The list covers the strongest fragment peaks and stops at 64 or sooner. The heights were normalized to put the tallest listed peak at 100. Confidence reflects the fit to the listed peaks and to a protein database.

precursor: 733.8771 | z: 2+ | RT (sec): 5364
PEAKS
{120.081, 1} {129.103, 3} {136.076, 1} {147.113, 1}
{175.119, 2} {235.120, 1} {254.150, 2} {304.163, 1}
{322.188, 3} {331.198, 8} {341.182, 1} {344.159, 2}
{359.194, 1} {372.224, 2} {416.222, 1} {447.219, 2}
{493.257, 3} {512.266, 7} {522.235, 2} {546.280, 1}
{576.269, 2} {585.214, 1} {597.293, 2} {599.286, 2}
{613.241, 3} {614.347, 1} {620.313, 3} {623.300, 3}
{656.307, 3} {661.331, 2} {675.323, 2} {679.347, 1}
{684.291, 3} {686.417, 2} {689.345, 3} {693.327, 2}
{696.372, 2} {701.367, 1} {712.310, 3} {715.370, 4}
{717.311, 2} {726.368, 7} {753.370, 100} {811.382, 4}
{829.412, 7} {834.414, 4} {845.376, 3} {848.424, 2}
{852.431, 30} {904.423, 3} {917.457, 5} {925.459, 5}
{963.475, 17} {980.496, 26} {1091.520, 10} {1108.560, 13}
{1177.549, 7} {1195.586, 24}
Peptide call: GTLSQQVPYFNGR
Assignment confidence: 99%
Alternative assignments: n/a
Modified residues: none
Elemental formula: C65H99N19O20
Precursor mass error: +5.6 ppm
Explained intensity: 70%
Bonds covered: 8 of 12
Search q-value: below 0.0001
Species: Toxoplasma gondii
Order not fixed by the main ion series: G1-L3, F10-G12
Peaks accounted for: 120.081 (imm(F)); 136.076 (imm(Y)); 175.119 (y1+); 254.150 (b3-H2O+); 331.198 (a4+); 341.182 (b4-H2O+); 344.159 (int SQQ); 359.194 (b4+); 493.257 (y4+); 522.235 (int PYFN); 597.293 (b6-H2O+); 656.307 (y5+); 696.372 (b7-H2O+); 753.370 (y6+); 852.431 (y7+); 963.475 (y8-NH3+); 980.496 (y8+); 1091.520 (y9-NH3+); 1108.560 (y9+); 1195.586 (y10+)

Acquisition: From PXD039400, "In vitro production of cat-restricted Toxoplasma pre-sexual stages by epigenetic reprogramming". Species listed for the study: Homo sapiens and Toxoplasma gondii RH. Sample details: strain: RH AP2XII-1 mAID / AP2XI-2 mAID; material: infected human foreskin fibroblast cells; genotype: AP2XII-1 and AP2XI-2 conditional double knockdown (auxin-inducible degron); treatment: indole-3-acetic acid (AP2 depletion); time: 48 h; medium: DMEM with 10% fetal bovine serum. The digestion used trypsin. The experiment used Q Exactive HF as its mass spectrometer.